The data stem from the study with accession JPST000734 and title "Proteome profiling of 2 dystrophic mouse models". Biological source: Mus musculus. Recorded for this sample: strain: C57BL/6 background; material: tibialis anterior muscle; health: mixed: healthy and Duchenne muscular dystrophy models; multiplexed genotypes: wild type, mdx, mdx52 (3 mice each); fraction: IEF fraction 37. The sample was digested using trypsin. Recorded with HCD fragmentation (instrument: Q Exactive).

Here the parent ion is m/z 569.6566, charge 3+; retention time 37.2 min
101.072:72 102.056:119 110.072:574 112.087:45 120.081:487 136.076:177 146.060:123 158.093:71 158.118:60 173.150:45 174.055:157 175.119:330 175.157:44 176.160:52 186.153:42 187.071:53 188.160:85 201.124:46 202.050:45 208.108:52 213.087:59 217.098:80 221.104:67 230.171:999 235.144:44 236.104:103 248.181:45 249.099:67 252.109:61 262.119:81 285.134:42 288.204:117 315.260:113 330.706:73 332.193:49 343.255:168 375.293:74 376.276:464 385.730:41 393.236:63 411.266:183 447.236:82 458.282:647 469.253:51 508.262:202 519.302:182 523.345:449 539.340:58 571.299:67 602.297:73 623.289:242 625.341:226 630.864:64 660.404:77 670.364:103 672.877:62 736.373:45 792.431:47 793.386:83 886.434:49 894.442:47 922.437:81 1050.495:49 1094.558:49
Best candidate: (tmt)-LDPDTDK(tmt)W(kyn)VR (prob. 0.90)
Modified residues: a TMT 6/10/11-plex tag on the N-terminus, a TMT 6/10/11-plex tag on K7 and oxidation to kynurenine on W8
Molecular formula: C70[13C]8H125N17[15N]2O23
Share of listed intensity explained: 37%
Bond coverage: 5 of 9
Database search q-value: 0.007
Protein: Titin (Ttn, A2ASS6)
Position in protein: 15711-15720
Precursor neutral mass: 1705.948 Da
Stretches of unproven order: P3-D4, T5-D6, K7-V9
Fragment annotation: imm(R-17) at 112.087; y1-17 at 158.093; y1 at 175.119; whole tag at 230.171; a1 at 315.260; b1 at 343.255; y4^2 at 411.266; y3-17 at 447.236; b2 at 458.282; y6^2 at 519.302; y8^2 at 625.341; b4 at 670.364; b6 at 886.434